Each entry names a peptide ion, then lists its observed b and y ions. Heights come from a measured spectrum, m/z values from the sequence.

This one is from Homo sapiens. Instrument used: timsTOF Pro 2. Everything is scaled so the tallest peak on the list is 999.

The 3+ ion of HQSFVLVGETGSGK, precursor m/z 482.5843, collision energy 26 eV
348.188	344	y(4)
449.235	73	y(5)
500.225	516	b(4)
578.278	542	y(6)
578.293	999	b(11)²⁺
599.294	443	b(5)
635.299	847	y(7)
712.378	258	b(6)
734.368	675	y(8)
847.452	311	y(9)
946.520	205	y(10)
997.510	179	b(9)
1098.558	60	b(10)

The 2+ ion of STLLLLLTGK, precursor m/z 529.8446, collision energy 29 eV
302.171	313	b(3)
305.182	343	y(3)
415.255	309	b(4)
418.266	300	y(4)
528.339	478	b(5)
531.350	296	y(5)
641.423	415	b(6)
644.434	999	y(6)
757.518	716	y(7)
870.602	411	y(8)

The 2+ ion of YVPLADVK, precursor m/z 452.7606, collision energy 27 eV
263.139	362	b(2)
361.208	201	y(3)
432.245	280	y(4)
545.329	143	y(5)
642.382	999	y(6)

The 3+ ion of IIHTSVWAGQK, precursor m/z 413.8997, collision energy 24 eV
332.193	999	y(3)
364.234	481	b(3)
403.230	834	y(4)
465.282	743	b(4)
651.382	188	b(6)
688.378	714	y(6)

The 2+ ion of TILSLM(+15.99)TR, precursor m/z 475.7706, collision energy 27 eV
423.202	648	y(3)
536.286	516	y(4)
623.318	441	y(5)
736.402	999	y(6)
776.422	452	b(7)

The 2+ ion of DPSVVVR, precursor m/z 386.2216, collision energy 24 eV
274.187	790	y(2)
373.256	999	y(3)
472.324	443	y(4)
559.356	841	y(5)
656.409	303	y(6)

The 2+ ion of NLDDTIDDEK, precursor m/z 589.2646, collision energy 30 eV
506.209	796	y(4)
619.293	999	y(5)
720.341	362	y(6)
835.368	326	y(7)
902.374	492	b(8)
950.395	492	y(8)

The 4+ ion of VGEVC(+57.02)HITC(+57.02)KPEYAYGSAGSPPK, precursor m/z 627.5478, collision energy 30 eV
341.218	500	y(3)
485.272	889	y(5)
556.309	999	y(6)
643.341	500	y(7)
662.314	735	y(13)²⁺
682.298	478	b(6)
700.362	691	y(8)
795.382	521	b(7)
806.377	896	y(15)²⁺
822.879	962	b(14)²⁺
856.901	808	y(16)²⁺
863.426	529	y(9)
896.429	558	b(8)
934.463	646	y(10)
976.438	889	b(17)²⁺
1083.983	639	b(20)²⁺
1097.526	624	y(11)
1323.622	257	y(13)

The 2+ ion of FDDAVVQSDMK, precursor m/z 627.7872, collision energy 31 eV
263.103	234	b(2)
278.153	486	y(2)
378.130	329	b(3)
393.180	274	y(3)
449.167	419	b(4)
480.212	338	y(4)
548.235	266	b(5)
608.271	792	y(5)
647.304	40	b(6)
707.339	607	y(6)
806.408	999	y(7)
877.445	679	y(8)
992.472	274	y(9)
1107.499	428	y(10)
1108.462	162	b(10)

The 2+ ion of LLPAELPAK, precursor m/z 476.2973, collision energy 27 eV
315.203	530	y(3)
428.287	424	y(4)
557.329	569	y(5)
628.366	999	y(6)
725.419	497	y(7)
734.445	257	b(7)

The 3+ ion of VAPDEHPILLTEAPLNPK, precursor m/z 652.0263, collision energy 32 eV
244.166	553	y(2)
284.676	633	y(5)²⁺
471.293	526	y(4)
543.303	859	b(10)²⁺
568.345	826	y(5)
593.827	626	b(11)²⁺
639.382	666	y(6)
768.425	486	y(7)
843.957	626	y(15)²⁺
869.473	406	y(8)
892.483	766	y(16)²⁺
928.002	599	y(17)²⁺
972.515	446	b(9)
982.557	999	y(9)
1085.599	146	b(10)
1095.641	440	y(10)
1186.647	326	b(11)

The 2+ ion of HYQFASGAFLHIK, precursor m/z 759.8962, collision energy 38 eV
301.130	663	b(2)
510.340	801	y(4)
576.257	439	b(4)
647.294	792	b(5)
728.445	999	y(6)
734.326	542	b(6)
785.467	577	y(7)
862.384	775	b(8)
872.499	637	y(8)
943.536	336	y(9)
1009.453	525	b(9)
1090.604	456	y(10)
1122.537	689	b(10)
1218.663	482	y(11)
1381.726	534	y(12)

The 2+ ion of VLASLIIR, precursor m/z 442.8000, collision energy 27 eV
401.287	420	y(3)
514.371	164	y(4)
601.403	267	y(5)
672.440	999	y(6)
785.524	595	y(7)